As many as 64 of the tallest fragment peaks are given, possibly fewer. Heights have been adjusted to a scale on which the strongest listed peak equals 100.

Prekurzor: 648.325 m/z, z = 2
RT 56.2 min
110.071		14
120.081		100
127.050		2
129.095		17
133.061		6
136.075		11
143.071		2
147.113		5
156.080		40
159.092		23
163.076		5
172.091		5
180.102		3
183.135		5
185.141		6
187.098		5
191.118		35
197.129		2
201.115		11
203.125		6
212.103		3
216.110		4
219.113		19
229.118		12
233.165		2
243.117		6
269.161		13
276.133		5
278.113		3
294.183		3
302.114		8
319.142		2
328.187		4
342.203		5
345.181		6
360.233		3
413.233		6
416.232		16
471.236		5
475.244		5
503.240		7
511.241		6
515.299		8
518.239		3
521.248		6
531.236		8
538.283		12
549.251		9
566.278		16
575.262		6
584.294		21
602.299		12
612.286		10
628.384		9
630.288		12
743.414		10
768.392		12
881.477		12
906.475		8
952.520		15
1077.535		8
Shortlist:
#1 FAGNYDLVFLH [firm, 99%]
PTMs: none
Formula: C63H86N14O16
Theoretical neutral mass: 1294.6346 Da
Bonds covered: 8 of 10
Neutral mass: 1294.635 Da
Specificity: one end was not made by the enzyme
Order not shown by the fragments: F1-A2, L10-H11
Fragment assignments:
y2 269.161
y3 416.232
y4 515.299
y5 628.384
y6 743.414
y7 906.475
y9 1077.535
b2 219.113
b3 276.133
y10-NH3++ 566.278
a2 191.118
int DL 229.118
int NY 278.113
int DLV 328.187
Imm-H 110.071
Imm-F 120.081
Imm-Y 136.075

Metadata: Proteins were digested with trypsin.